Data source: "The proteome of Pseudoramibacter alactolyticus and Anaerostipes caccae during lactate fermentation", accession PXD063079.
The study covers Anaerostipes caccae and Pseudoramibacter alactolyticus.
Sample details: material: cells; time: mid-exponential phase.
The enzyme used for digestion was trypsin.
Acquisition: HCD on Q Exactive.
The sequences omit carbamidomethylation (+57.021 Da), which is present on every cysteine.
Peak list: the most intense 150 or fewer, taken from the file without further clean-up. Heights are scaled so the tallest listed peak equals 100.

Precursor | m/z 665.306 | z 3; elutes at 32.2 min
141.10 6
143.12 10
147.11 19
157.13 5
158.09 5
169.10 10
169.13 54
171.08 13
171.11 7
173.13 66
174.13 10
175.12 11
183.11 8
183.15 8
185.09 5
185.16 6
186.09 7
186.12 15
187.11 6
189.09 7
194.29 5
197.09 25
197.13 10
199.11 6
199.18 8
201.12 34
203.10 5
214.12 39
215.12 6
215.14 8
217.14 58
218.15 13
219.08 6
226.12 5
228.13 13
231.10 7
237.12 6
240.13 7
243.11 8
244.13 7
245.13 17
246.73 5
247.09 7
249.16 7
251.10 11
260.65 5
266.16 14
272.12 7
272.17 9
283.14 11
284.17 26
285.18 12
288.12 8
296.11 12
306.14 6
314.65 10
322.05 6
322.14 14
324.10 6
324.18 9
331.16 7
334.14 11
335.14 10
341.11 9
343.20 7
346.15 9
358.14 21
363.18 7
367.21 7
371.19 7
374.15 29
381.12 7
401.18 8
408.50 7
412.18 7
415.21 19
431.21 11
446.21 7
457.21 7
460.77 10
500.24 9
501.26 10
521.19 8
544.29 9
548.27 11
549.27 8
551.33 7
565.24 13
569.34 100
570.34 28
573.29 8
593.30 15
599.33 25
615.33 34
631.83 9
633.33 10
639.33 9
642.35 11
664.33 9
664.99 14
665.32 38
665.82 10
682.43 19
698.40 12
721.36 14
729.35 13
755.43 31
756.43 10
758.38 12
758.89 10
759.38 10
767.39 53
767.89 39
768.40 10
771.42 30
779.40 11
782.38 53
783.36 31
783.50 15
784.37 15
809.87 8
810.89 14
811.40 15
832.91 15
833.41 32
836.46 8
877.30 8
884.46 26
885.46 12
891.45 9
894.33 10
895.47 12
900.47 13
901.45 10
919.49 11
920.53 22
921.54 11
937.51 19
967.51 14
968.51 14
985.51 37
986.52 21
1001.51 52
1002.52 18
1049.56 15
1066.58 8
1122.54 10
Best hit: VNCYGANDVTEGVAIM[Oxidation]HK
Assignment confidence: 90%
Modifications: oxidation on M16
Elemental formula: C83H132N24O29S2
Explained intensity: 23%
Bonds covered: 12 of 17
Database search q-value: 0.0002
Protein's organism: Anaerostipes caccae
Order not shown by the fragments: V1-N2, G5-D8, G12-V13
Peak annotations: y1+ = 147.11, a2+ = 186.12, b2-NH3+ = 197.09, b2+ = 214.12, b2+ M+1 = 215.12, internal GVA = 228.13, internal GAN = 243.11, y2-H2O+ = 266.16, y2+ = 284.17, y2+ M+1 = 285.18, internal TEG = 288.12, a3+ = 346.15, internal GAND = 358.14, y3-CH4SO+ = 367.21, b3+ = 374.15, y3+ = 431.21, y9++ = 501.26, y4+ = 544.29, y5-CH4SO+ = 551.33, y5+ = 615.33, y14++ = 729.35, y7+ = 771.42, y15++ = 810.89, y15++ M+1 = 811.40, y8-CH4SO+ = 836.46, b8+ = 894.33, y8+ = 900.47, y9-CH4SO+ = 937.51, y9+ = 1001.51, y9+ M+1 = 1002.52